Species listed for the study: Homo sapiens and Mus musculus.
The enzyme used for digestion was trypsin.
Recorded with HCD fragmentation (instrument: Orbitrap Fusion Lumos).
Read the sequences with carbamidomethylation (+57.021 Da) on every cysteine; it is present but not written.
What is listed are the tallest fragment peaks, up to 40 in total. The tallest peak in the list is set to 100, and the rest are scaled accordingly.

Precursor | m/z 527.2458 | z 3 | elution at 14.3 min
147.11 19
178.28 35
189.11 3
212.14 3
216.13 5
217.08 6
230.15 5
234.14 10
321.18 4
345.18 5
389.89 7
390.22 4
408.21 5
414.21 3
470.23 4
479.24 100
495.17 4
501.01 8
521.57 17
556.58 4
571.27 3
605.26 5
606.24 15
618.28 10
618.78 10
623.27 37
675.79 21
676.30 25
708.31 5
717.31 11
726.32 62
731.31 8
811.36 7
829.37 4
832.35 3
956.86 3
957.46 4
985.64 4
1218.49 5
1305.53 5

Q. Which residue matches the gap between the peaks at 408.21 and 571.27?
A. The gap amounts to 163.06; the matching residue is tyrosine (Y) at residue mass 163.06.

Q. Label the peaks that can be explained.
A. y1 +K 147.11, y2 +S 234.14, y3 +S 321.18, y4 +S 408.21, y5 +Y 571.27, y8 +TRE 957.46, y8++ 479.24, y10++ +YD 618.28, y11++ +D 675.79, y12++ +T 726.32, b2 +KT 230.15, b3 +D 345.18, b5 +YD 623.27, b12++ 717.31, y2-H2O 216.13, y8-H2O++ 470.23, b2-H2O 212.14, b5-H2O 605.26, b5-NH3 606.24, b12-H2O++ 708.31, precursor-NH3+++ 521.57, internal TD 217.08, internal TDYD 495.17, y10++ iso1 618.78, y11++ iso1 676.30

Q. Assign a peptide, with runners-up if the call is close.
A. KTDYDTREYSSSK [near certain]

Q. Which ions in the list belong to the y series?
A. y1, y2, y3, y4, y5, y8, y10, y11 and y12.

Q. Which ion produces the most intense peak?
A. m/z: 479.24 | Ion: y8++ | Description: the last 8 residues (TREYSSSK), charge 2+

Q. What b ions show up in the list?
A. b2, b3, b5 and b12.